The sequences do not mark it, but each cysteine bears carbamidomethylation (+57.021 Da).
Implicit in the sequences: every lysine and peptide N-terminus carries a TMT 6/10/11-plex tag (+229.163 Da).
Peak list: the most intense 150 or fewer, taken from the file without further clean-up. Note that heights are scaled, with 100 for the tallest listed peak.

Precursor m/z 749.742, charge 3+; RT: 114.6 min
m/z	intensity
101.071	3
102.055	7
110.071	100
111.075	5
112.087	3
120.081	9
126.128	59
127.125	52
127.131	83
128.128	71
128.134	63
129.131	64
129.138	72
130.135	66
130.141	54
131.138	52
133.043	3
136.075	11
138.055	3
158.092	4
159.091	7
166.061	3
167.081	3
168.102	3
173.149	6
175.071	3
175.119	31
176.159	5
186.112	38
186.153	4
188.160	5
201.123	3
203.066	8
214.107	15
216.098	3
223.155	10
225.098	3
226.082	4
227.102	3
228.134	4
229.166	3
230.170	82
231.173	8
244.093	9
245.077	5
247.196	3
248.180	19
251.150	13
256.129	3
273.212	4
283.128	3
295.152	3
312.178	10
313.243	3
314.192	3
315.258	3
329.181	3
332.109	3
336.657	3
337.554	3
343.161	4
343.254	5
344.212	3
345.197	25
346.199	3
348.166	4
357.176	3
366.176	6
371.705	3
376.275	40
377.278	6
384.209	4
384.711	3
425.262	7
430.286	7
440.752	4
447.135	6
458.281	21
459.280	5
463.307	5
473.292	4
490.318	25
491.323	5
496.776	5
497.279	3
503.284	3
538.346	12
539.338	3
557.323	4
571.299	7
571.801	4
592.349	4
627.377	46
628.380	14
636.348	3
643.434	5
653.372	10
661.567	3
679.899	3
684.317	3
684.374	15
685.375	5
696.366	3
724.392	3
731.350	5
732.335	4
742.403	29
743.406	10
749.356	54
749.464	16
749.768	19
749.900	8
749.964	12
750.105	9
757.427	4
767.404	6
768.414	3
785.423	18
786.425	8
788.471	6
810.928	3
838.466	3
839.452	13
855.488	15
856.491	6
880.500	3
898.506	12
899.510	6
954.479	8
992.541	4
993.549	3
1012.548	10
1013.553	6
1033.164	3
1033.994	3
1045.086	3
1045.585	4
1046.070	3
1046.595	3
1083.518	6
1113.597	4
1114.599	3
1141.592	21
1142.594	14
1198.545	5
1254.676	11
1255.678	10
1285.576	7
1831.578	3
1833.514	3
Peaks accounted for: 376.28 -> y1; 490.32 -> y2; 627.38 -> y3; 314.19 -> y3++; 742.40 -> y4; 371.71 -> y4++; 855.49 -> y5; 992.54 -> y6; 496.78 -> y6++; 345.20 -> b1; 458.28 -> b2; 684.37 -> b4; 785.42 -> b5; 898.51 -> b6; 1012.55 -> b7; 1141.59 -> b8; 1254.68 -> b9; 696.37 -> b10++; 473.29 -> y2-NH3; 724.39 -> y4-H2O; 838.47 -> y5-NH3; 880.50 -> b6-H2O; 430.29 -> a2; 757.43 -> a5; 1113.60 -> a8; 216.10 -> int(NE-CO); 223.16 -> int(LH-CO); 226.08 -> int(NE-H2O); 227.10 -> int(PE); 228.13 -> int(LN); 244.09 -> int(NE); 251.15 -> int(LH); 329.18 -> int(TLN); 357.18 -> int(LNE); 366.18 -> int(HLD); 684.32 -> int(PETLNE); 102.06 -> imm. E; 110.07 -> imm. H; 230.17 -> intact tag; 126.13 -> reporter ion; 127.13 -> reporter ion; 127.13 -> reporter ion; 128.13 -> reporter ion; 128.13 -> reporter ion; 129.13 -> reporter ion; 129.14 -> reporter ion; 130.14 -> reporter ion; 130.14 -> reporter ion; 131.14 -> reporter ion; 111.08 -> imm. H M+1; 231.17 -> intact tag M+1; 346.20 -> b1 M+1; 377.28 -> y1 M+1; 459.28 -> b2 M+1; 491.32 -> y2 M+1; 497.28 -> y6++ M+1; 628.38 -> y3 M+1; 685.38 -> b4 M+1; 743.41 -> y4 M+1; 786.43 -> b5 M+1; 856.49 -> y5 M+1; 899.51 -> b6 M+1; 993.55 -> y6 M+1; 1013.55 -> b7 M+1; 1114.60 -> a8 M+1; 1142.59 -> b8 M+1; 1255.68 -> b9 M+1
Peptide: DLPETLNELHLDHNK isolated at M+1 - probable, 90%
Calculated monoisotopic mass: 2245.2108 Da | Matched intensity: 71% | Bond coverage: 13 of 14 | Precursor neutral mass: 2246.204 Da (M+1 peak)

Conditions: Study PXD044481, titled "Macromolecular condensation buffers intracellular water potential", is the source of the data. The analysed material came from Mus musculus. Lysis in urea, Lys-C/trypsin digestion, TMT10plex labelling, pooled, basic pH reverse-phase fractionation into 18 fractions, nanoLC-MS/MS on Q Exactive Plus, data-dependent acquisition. Experimental condition: material: primary lung fibroblasts; tmt channels: control, hypoosmotic, hyperosmotic, low temperature, high temperature (duplicates) mixed in one run. The peptides come from proteins digested with trypsin. Note that fragmentation was by HCD.